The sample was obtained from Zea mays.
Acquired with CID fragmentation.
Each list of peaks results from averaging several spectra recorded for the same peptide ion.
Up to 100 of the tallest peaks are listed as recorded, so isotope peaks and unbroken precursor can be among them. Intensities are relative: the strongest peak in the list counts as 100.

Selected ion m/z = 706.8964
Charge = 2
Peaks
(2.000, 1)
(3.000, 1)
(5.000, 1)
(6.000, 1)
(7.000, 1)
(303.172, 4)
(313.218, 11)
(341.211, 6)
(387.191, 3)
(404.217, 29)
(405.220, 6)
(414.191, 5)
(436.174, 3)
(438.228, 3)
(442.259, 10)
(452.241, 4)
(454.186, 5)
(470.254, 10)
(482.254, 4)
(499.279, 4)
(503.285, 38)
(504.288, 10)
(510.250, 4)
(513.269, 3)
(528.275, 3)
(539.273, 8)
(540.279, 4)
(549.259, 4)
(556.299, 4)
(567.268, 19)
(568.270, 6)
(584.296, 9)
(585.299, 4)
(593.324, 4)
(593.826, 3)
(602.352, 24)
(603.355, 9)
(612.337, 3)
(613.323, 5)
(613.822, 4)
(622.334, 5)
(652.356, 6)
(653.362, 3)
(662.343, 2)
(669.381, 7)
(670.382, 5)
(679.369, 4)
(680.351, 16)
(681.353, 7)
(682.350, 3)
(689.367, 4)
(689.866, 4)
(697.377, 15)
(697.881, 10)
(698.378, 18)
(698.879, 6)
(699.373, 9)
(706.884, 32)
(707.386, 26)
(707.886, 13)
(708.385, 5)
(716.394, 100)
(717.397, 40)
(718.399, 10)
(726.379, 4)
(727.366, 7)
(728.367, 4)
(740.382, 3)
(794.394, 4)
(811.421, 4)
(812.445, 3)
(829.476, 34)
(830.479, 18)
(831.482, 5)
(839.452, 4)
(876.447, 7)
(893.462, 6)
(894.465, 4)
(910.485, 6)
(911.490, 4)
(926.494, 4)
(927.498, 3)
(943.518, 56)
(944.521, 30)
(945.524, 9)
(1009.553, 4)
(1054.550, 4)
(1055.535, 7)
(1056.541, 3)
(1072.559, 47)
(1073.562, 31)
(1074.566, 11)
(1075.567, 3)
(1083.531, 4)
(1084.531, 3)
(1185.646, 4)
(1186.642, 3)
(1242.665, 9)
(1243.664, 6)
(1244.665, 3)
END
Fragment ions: 303.17 (y2), 313.22 (a4), 341.21 (b4), 387.19 (y3-NH3), 404.22 (y3), 405.22 (y3 iso1), 414.19 (GLEN internal), 442.26 (a5), 452.24 (b5-H2O), 470.25 (b5), 503.29 (y4), 504.29 (y4 iso1), 528.28 (y9-NH3++), 556.30 (a6), 567.27 (b6-NH3), 568.27 (b6-NH3 iso1), 584.30 (b6), 585.30 (b6 iso1), 593.32 (y10++), 593.83 (y10++ iso1), 602.35 (y5), 603.36 (y5 iso1), 613.32 (y11-NH3++), 613.82 (y11-NH3++ iso1), 669.38 (a7), 670.38 (a7 iso1), 679.37 (b7-H2O), 680.35 (b7-NH3), 681.35 (b7-NH3 iso1), 682.35 (b7-NH3 iso2), 697.38 (b7), 698.38 (prec-NH3++), 698.88 (prec-NH3++ iso1), 699.37 (y6-NH3), 706.88 (prec++), 707.39 (prec++ iso1), 707.89 (prec++ iso2), 708.39 (prec++ iso3), 716.39 (y6), 717.40 (y6 iso1), 718.40 (y6 iso2), 794.39 (b8-NH3), 811.42 (b8), 812.45 (y7-NH3), 829.48 (y7), 830.48 (y7 iso1), 831.48 (y7 iso2), 893.46 (b9-NH3), 894.47 (b9-NH3 iso1), 910.49 (b9), 911.49 (b9 iso1), 926.49 (y8-NH3), 927.50 (y8-NH3 iso1), 943.52 (y8), 944.52 (y8 iso1), 945.52 (y8 iso2), 1009.55 (b10), 1054.55 (y9-H2O), 1055.54 (y9-NH3), 1056.54 (y9-NH3 iso1), 1072.56 (y9), 1073.56 (y9 iso1), 1074.57 (y9 iso2), 1075.57 (y9 iso3), 1185.65 (y10), 1186.64 (y10 iso1), 1242.67 (y11), 1243.66 (y11 iso1), 1244.67 (y11 iso2)
Putative peptide: GLGLENINVVTQR [0.99]
Elemental formula: C60H105N19O20
Share of listed intensity explained: 88%
Order taken from the database: G1-L2, Q12-R13